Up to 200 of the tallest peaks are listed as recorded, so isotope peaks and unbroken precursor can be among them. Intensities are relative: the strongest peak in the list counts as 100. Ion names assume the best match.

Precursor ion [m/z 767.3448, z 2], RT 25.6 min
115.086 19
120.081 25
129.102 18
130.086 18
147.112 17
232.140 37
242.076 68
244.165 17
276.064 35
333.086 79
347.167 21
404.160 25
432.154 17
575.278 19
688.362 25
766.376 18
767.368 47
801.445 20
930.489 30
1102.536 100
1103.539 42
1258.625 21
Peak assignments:
ion	m/z
y2	232.140
y3	347.167
y5	575.278
y6	688.362
y7	801.445
y8	930.489
y10	1102.536
y12	1258.625
b2	276.064
b3	333.086
b4	432.154
a4	404.160
y10 M+1	1103.539
First choice: DC(cam)GVGDELLLDDGR
Assignment confidence: near certain, 99%
PTMs: carbamidomethylation on C2
Calculated monoisotopic mass: 1532.6777 Da
Precursor error: -1.7 ppm
Bonds covered: 9 of 13
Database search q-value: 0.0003
Neutral mass: 1532.675 Da

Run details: Enzyme used for proteolysis: trypsin. Run on Orbitrap Astral.